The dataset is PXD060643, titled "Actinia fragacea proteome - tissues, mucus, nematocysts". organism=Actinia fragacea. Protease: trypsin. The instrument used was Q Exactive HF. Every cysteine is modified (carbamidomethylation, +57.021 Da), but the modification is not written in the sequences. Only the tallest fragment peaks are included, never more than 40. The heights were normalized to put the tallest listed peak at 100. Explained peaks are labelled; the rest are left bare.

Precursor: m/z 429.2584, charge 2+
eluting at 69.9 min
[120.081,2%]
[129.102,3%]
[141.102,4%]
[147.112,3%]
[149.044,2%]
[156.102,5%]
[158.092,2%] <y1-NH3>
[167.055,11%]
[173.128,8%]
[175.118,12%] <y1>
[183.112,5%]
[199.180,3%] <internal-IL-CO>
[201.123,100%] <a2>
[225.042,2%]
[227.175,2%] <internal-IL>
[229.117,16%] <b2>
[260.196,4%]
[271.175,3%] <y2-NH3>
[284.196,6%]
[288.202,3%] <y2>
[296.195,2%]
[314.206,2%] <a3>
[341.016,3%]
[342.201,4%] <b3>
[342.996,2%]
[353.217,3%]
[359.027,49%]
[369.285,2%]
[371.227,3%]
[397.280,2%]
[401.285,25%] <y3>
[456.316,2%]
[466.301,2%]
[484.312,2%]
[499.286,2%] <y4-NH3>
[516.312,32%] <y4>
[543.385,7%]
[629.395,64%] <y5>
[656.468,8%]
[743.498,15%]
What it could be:
1. LDLDILR: 0.80
2. IDLDLLR: 0.10
3. IDIDLLR: 0.10
Leucine and isoleucine cannot be told apart here.
Measured neutral mass: 856.502 Da